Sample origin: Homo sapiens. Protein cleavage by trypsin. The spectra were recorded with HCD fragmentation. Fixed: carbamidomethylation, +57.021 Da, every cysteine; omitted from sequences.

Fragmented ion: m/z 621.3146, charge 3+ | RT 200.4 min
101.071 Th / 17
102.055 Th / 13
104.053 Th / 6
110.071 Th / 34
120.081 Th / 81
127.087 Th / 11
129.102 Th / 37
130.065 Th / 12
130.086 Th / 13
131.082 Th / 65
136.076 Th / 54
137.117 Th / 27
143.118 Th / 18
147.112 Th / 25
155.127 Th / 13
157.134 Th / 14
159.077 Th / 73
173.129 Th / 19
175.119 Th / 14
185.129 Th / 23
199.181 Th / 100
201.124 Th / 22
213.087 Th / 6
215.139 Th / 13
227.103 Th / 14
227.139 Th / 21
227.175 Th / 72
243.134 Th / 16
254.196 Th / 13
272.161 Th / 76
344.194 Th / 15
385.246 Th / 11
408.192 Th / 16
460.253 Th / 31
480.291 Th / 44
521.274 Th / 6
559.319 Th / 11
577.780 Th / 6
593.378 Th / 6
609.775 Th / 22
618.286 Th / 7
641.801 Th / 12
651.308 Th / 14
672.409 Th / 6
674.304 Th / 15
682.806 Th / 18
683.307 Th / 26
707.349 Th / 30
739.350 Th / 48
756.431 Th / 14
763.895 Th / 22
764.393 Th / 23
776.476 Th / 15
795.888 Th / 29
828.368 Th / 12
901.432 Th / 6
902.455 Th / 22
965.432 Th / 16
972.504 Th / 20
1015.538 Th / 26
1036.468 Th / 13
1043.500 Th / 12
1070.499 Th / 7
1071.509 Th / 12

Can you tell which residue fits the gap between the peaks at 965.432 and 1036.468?
A difference of 71.036 is observed; it matches alanine (A), residue mass 71.037.

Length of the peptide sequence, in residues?
It contains 16 residues.

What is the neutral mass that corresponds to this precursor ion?
Computed: 1860.922 Da. Method: (m/z − 1.00728) × 3.

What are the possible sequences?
{"SALLLEQAAHCFINM(+15.99)K": "99%"}

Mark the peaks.
101.071 = immonium Q, 102.055 = immonium E, 104.053 = immonium M, 110.071 = immonium H, 120.081 = immonium F, 129.102 = y1-H2O, 130.086 = y1-NH3, 131.082 = a2, 147.112 = y1, 159.077 = b2, 272.161 = b3, 344.194 = y3-CH4SO, 385.246 = b4, 408.192 = y3, 521.274 = y4, 609.775 = y10-NH3²⁺, 618.286 = y10²⁺, 651.308 = y5-NH3, 682.806 = y11²⁺, 683.307 = y11²⁺ 13C, 707.349 = y12-CH4SO²⁺, 739.350 = y12²⁺, 763.895 = y13-CH4SO²⁺, 764.393 = y13-CH4SO²⁺ 13C, 795.888 = y13²⁺, 828.368 = y6, 901.432 = y7-CH4SO, 965.432 = y7, 1036.468 = y8, 1043.500 = y9-CH4SO

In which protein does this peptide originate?
Trafficking protein particle complex subunit 8 (TRAPPC8, Q9Y2L5), residues 538 to 553.

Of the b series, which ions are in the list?
b2, b3 and b4.

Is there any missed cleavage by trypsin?
None were missed.